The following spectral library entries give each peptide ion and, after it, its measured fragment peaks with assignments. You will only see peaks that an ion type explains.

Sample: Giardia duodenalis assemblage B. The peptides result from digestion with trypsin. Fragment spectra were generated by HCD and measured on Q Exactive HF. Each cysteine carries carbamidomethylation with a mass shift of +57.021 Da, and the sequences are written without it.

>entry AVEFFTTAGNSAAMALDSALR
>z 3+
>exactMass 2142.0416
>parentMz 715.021
Mass,Height,label
1276.6211,1050,y13
1105.5693,796,y11
1018.5361,1959,y10
947.4982,6772,y9
876.4608,6997,y8
745.4200,10000,y7
674.3845,8066,y6
594.2880,1210,b5
561.2990,7158,y5
446.2717,6499,y4
359.2402,706,y3
300.1550,3220,b3
288.2030,704,y2
277.1177,975,internal EF
273.1186,1008,internal NSA
249.1229,722,internal FT
231.1126,839,internal FT-H2O
202.0828,2634,internal NS
175.1189,2429,y1
171.1128,5361,b2
158.0923,869,y1-NH3
Confidence: very high

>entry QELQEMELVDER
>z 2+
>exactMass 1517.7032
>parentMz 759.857
Mass,Height,label
1261.6085,4104,y10
1197.5406,1302,b10-H2O
1148.5231,3911,y9
1131.4891,1390,y9-NH3
1020.4655,6426,y8
1002.4497,908,y8-H2O
891.4216,6152,y7
750.8519,6860,parent-H2O^2
631.3462,2861,y5
611.2650,2428,b5-NH3
518.2575,2009,y4
482.2252,1680,b4-NH3
419.1874,3054,y3
371.1927,3694,b3
354.1652,2791,b3-NH3
353.1823,1584,b3-H2O
304.1611,10000,y2
258.1087,5742,b2
242.1504,2842,internal LQ
241.0823,1737,b2-NH3
240.0971,3574,b2-H2O
230.1136,2996,a2
175.1194,4136,y1
Confidence: very high

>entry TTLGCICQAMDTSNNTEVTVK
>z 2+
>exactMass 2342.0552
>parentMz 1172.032
Mass,Height,label
2027.8649,845,y18
1697.7485,9399,y15
1679.7151,1028,y15-H2O
1537.7108,2798,y14
1520.6844,2330,y14-NH3
1409.6598,8369,y13
1391.6353,1316,y13-H2O
1338.6195,10000,y12
1321.6023,1113,y12-NH3
1320.6250,984,y12-H2O
1251.5311,918,b11
1207.5790,8301,y11
1092.5524,5630,y10
1005.4285,1804,y18-H2O^2
991.5049,4875,y9
987.4246,1495,b9-H2O
934.3987,1191,b8
904.4644,2123,y8
790.4302,1082,y7
676.3788,1249,y6
646.3215,1687,b6
628.3105,2064,b6-H2O
618.3257,1283,a6
575.3389,2032,y5
533.2384,1285,b5
515.2296,2267,b5-H2O
505.2454,895,a5
491.1734,1089,internal GCIC
446.2948,3865,y4
373.2090,900,b4
360.1338,1147,internal CQA
347.2290,7603,y3
331.1439,3591,internal LGC
298.1763,2372,b3-H2O
289.0969,1547,internal CQ
274.1228,1479,internal CI
246.1806,2239,y2
246.1279,959,internal CI-CO
218.0592,1981,internal GC
203.1030,1032,b2
185.0917,1263,b2-H2O
Confidence: very high

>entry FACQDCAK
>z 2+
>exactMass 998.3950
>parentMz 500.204
Mass,Height,label
852.3325,1047,y7
781.2954,2097,y6
764.2655,330,y6-NH3
621.2643,892,y5
604.2393,782,y5-NH3
493.2073,1121,y4
404.1230,600,internal CQD
391.1519,521,y6^2
378.1800,1033,y3
247.1076,1261,y4^2
219.1129,1682,b2
218.1499,591,y2
191.1177,4048,a2
147.1126,1848,y1
133.0430,2075,immonium C(cam)
130.0865,773,y1-NH3
129.1024,3445,y1-H2O
120.0810,10000,immonium F
101.0712,478,immonium Q
84.0814,1927,immonium K-NH3
84.0451,673,immonium Q-NH3
Confidence: very high